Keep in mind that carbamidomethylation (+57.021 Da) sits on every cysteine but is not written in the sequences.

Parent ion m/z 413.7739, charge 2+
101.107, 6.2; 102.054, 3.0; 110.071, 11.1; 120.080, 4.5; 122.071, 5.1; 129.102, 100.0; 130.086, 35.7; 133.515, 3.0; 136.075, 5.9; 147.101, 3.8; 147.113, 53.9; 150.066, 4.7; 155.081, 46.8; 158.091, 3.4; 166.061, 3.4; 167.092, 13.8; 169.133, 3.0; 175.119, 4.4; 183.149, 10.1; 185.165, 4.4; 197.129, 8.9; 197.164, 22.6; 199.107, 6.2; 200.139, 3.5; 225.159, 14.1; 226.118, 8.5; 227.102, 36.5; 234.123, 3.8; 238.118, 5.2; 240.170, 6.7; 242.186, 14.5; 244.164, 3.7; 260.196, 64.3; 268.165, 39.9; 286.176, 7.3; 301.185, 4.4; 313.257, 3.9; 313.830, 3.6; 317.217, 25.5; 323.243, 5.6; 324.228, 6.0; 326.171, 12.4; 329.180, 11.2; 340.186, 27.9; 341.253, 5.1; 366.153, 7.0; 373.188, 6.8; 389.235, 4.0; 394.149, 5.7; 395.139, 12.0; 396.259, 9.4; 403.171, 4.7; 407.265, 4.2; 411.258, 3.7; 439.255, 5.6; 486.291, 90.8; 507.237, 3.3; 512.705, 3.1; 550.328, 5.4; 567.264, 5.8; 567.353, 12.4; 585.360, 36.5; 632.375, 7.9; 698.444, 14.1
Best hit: KIVPELK (0.99)
PTMs: none
Theoretical neutral mass: 825.5324 Da
Error: +1.0 ppm
Measured neutral mass: 825.533 Da
Order not fixed by the main ion series: none
Matched peaks: a1 (101.107), imm E (102.054), y1-H2O (129.102), y1-NH3 (130.086), y1 (147.113), int(VP-CO) (169.133), int(VP) (197.129), int(PE-CO) (199.107), b2-NH3 (225.159), int(PE) (227.102), b2 (242.186), y2 (260.196), a3 (313.257), b3-H2O (323.243), b3-NH3 (324.228), int(VPE) (326.171), int(PEL) (340.186), b3 (341.253), y3 (389.235), int(IVPE) (439.255), y4 (486.291), b5-NH3 (550.328), b5 (567.353), y5 (585.360), y6 (698.444)

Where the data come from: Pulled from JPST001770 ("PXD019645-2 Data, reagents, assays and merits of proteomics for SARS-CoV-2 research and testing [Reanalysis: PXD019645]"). enzyme=trypsin. Acquisition instrument: Orbitrap Fusion Lumos.